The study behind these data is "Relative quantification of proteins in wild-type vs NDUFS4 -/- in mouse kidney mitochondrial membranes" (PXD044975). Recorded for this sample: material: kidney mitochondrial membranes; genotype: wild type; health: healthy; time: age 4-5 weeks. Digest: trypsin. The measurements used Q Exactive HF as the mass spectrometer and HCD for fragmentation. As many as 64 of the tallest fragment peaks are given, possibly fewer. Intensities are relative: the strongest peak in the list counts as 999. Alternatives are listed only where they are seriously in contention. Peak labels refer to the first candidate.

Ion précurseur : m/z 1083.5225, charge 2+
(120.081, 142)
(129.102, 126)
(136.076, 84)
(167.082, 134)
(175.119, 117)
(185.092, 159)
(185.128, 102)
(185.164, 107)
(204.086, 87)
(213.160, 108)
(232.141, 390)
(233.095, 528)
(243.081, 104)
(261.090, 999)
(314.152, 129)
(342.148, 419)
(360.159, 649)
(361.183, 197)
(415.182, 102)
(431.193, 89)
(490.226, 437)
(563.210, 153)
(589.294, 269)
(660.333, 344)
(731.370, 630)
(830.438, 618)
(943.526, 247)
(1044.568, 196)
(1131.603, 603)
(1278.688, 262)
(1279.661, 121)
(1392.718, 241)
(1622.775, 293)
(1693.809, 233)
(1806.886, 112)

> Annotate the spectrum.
[(175.119, "y1"), (232.141, "y2"), (361.183, "y3"), (490.226, "y4"), (589.294, "y5"), (660.333, "y6"), (731.370, "y7"), (830.438, "y8"), (943.526, "y9"), (1044.568, "y10"), (1131.603, "y11"), (1392.718, "y13"), (1622.775, "y15"), (1693.809, "y16"), (1806.886, "y17"), (261.090, "b2"), (360.159, "b3"), (243.081, "b2-H2O"), (342.148, "b3-H2O"), (233.095, "a2"), (185.128, "LA internal"), (185.164, "VL-CO internal"), (213.160, "VL internal"), (415.182, "LADD internal"), (120.081, "Imm-F")]

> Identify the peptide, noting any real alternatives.
EMVLADDNFSTIVAAVEEGR - 0.99

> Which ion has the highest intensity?
Identity of m/z 261.090: b2 - the first 2 residues (EM), charge 1+.

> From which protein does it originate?
Sarcoplasmic/endoplasmic reticulum calcium ATPase 1 (Atp2a1, Q8R429), residues 732 to 751 (shared; other genes: 1).

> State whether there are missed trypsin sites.
No.

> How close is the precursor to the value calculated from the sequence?
Referenced to the computed m/z of 1083.5228, the error is -0.3 ppm.